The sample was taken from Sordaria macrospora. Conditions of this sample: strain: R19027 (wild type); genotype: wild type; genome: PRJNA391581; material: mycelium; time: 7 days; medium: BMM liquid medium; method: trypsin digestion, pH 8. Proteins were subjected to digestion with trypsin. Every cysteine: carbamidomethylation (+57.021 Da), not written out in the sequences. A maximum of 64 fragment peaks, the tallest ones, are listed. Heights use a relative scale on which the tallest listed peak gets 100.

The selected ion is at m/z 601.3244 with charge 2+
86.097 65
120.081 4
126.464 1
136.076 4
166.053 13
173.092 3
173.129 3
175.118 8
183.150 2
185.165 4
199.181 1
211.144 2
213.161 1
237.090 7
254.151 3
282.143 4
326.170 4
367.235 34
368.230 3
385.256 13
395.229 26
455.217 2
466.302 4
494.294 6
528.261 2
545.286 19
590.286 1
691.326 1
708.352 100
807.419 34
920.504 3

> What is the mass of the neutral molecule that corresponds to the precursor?
A neutral mass of 1200.634 Da follows from (m/z − 1.00728) × 2.

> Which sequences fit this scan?
- [Gln->pyro-Glu]-QGLLVYCPLR (prob. 99%)

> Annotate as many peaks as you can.
y1 175.118
y3 385.256
y4 545.286
y5 708.352
y6 807.419
y7 920.504
b3 282.143
b4 395.229
b5 494.294
y3-NH3 368.230
y4-NH3 528.261
y5-NH3 691.326
a3 254.151
a4 367.235
a5 466.302
internal PL-CO 183.150
internal LV-CO 185.165
internal PL 211.144
internal LV 213.161
imm. L/I 86.097
imm. Y 136.076

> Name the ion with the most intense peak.
m/z 708.352 = y5; the last 5 residues (YCPLR), charge 1+.

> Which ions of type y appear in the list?
y1, y3, y4, y5, y6 and y7.

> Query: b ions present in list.
b3, b4 and b5.

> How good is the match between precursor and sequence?
Since the calculated m/z is 601.3235, the error works out to +1.4 ppm.